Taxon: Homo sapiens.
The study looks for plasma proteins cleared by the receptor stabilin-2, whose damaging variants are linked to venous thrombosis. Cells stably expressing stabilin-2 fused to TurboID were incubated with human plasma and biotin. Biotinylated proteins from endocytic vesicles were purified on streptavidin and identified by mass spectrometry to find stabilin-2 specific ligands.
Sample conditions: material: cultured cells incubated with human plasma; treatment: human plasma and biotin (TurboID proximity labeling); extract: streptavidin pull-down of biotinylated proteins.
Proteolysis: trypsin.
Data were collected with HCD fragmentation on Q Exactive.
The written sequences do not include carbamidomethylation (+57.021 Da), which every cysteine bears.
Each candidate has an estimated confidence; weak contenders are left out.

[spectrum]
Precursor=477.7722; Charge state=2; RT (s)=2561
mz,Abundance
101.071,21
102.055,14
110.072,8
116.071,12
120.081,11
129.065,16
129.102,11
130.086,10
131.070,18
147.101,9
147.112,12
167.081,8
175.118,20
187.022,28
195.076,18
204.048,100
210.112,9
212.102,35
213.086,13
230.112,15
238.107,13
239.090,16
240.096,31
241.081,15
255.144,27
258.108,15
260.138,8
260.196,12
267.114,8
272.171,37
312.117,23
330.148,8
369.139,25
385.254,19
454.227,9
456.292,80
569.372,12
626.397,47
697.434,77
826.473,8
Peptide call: QEAGLALPR
Confidence in the match: secure, 99%
Runners-up: none
Mods: none
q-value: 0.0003
Protein: Prolyl 3-hydroxylase 3 (P3H3, Q8IVL6)
Taxon: Homo sapiens
Order not shown by the fragments: none
Peak labels: 101.07 (a1), 102.06 (Imm-E), 129.07 (internal AG), 175.12 (y1), 230.11 (a2), 240.10 (b2-H2O), 241.08 (b2-NH3), 255.14 (y2-NH3), 258.11 (b2), 272.17 (y2), 312.12 (b3-NH3), 369.14 (b4-NH3), 385.25 (y3), 456.29 (y4), 569.37 (y5), 626.40 (y6), 697.43 (y7), 826.47 (y8)